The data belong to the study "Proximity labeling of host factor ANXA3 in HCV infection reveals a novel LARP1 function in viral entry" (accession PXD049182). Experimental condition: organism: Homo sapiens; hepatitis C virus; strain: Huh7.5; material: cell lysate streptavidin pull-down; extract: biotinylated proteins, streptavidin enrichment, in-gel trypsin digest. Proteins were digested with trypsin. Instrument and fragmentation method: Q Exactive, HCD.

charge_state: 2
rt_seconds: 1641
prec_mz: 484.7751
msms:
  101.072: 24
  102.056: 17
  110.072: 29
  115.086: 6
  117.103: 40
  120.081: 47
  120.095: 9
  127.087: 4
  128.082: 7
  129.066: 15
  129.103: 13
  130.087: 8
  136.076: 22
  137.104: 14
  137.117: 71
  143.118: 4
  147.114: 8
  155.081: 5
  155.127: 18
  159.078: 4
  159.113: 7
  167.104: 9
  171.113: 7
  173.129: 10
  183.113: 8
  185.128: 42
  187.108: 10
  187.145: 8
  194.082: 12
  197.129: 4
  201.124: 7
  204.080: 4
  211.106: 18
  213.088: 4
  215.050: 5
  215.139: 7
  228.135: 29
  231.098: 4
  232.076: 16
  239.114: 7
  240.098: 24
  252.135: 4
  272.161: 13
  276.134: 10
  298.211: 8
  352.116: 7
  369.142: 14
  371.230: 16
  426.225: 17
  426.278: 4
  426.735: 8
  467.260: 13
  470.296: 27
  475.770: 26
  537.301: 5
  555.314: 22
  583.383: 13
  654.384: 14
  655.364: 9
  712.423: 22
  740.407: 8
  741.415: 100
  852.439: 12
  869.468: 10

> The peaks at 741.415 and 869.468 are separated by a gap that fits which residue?
Spacing 128.053 -> glutamine (Q), residue mass 128.059.

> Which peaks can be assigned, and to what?
101.072 immonium Q; 102.056 immonium E; 185.128 y1; 211.106 b2-NH3; 228.135 b2; 298.211 y2; 475.770 prec-H2O^2; 537.301 y4-H2O; 555.314 y4; 654.384 y5; 741.415 y6; 869.468 y7

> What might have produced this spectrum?
VQSVEQIR(+10.01) - secure

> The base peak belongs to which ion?
m/z: 741.415 | Ion: y6 | Description: the last 6 residues (SVEQIR), charge 1+

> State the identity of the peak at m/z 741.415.
It is y6 at m/z 741.415: the last 6 residues (SVEQIR), charge 1+.

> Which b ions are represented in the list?
b2.

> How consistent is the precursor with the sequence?
Calculated m/z 484.7736 implies an error of +3.1 ppm.